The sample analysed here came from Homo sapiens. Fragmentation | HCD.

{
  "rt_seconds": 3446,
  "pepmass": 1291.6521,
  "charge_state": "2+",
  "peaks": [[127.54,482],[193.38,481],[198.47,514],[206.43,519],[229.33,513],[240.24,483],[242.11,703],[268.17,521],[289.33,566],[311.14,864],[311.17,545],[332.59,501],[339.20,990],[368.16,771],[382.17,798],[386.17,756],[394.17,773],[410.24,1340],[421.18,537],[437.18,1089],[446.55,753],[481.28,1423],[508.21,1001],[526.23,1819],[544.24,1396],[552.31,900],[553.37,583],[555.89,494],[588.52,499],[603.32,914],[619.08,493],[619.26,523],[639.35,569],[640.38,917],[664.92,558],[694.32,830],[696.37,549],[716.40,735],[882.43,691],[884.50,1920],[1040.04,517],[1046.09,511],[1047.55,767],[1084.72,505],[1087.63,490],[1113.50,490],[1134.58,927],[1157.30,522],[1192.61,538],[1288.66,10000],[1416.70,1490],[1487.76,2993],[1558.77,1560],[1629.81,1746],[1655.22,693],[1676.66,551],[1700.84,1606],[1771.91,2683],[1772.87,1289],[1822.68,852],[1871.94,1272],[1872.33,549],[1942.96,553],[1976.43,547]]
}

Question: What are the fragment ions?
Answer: 603.32: y6; 716.40: y7; 884.50: y9; 1047.55: y10; 1134.58: y11; 1288.66: y13; 1416.70: y14; 1487.76: y15; 1558.77: y16; 1629.81: y17; 1700.84: y18; 1771.91: y19; 242.11: b3; 386.17: b5; 544.24: b7; 882.43: b11; 311.14: b4-H2O; 368.16: b5-H2O; 526.23: b7-H2O; 694.32: b9-H2O; 268.17: int. PAV; 339.20: int. APAV; 410.24: int. PAVAA; 481.28: int. PAVAAA

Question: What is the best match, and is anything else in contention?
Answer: SGPSGSAPAVAAAAAQPGSYPALSAQAAR
Confidence in the match: almost certain
Runners-up: none

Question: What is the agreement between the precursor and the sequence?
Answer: Taking 1291.6515 as the calculated m/z, the error equals +0.5 ppm.

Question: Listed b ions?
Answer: b3, b5, b7 and b11.

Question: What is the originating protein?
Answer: Acetyl-coenzyme A synthetase 2-like, mitochondrial (ACSS1, Q9NUB1), residues 39 to 67.

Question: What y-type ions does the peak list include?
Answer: y6, y7, y9, y10, y11, y13, y14, y15, y16, y17, y18 and y19.